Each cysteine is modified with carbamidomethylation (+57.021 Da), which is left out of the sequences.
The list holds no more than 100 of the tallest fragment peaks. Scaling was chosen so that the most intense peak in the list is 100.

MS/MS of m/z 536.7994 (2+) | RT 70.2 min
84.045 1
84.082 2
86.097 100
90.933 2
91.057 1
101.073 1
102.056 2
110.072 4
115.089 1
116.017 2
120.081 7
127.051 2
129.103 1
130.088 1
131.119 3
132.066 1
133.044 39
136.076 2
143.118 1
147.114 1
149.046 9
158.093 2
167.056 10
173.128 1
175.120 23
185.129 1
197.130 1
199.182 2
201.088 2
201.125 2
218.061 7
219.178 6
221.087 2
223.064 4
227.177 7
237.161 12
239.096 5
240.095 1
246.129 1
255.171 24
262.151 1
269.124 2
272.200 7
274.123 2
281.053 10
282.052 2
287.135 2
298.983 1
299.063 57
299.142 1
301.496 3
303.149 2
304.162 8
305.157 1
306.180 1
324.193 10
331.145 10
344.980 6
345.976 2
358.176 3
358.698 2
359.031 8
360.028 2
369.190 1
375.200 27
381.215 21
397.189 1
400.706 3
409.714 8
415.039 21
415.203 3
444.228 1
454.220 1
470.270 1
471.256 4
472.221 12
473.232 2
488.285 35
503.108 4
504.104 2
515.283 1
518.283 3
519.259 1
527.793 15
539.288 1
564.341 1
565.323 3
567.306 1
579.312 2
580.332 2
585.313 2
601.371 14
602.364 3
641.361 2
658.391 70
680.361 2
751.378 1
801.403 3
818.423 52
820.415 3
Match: (+27.99)-LLCGLLAER (confidence 85%)
Modifications: formylation on the N-terminus; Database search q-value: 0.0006; Protein's organism: Homo sapiens; Measured neutral mass: 1071.584 Da; Residues whose order the peaks leave open: L1-L2
Peak annotations:
- Imm-E-H2O, 84.045
- Imm-L/I, 86.097
- Imm-E, 102.056
- Imm-C(cam), 133.044
- y1-NH3, 158.093
- y1, 175.120
- int. LA, 185.129
- int. AE, 201.088
- int. CG, 218.061
- a2, 227.177
- b2-H2O, 237.161
- int. LC-CO, 246.129
- b2, 255.171
- int. LC, 274.123
- y2-NH3, 287.135
- y2, 304.162
- int. LCG, 331.145
- y3-NH3, 358.176
- y3, 375.200
- b3-H2O, 397.189
- y7-H2O 2+, 400.706
- y7 2+, 409.714
- b3, 415.203
- a4, 444.228
- y4-H2O, 470.270
- y4-NH3, 471.256
- b4, 472.221
- y4, 488.285
- parent-H2O 2+, 527.793
- b5, 585.313
- y5, 601.371
- y6-NH3, 641.361
- y6, 658.391
- y7-NH3, 801.403
- y7, 818.423

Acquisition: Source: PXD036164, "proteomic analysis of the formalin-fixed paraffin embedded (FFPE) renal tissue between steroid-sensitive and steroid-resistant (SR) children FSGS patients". The sample material stems from Homo sapiens. Recorded for this sample: material: kidney biopsy, formalin-fixed paraffin-embedded; clinical group: focal segmental glomerulosclerosis (children). The proteins had been digested by trypsin. Which instrument and fragmentation? Q Exactive HF and HCD.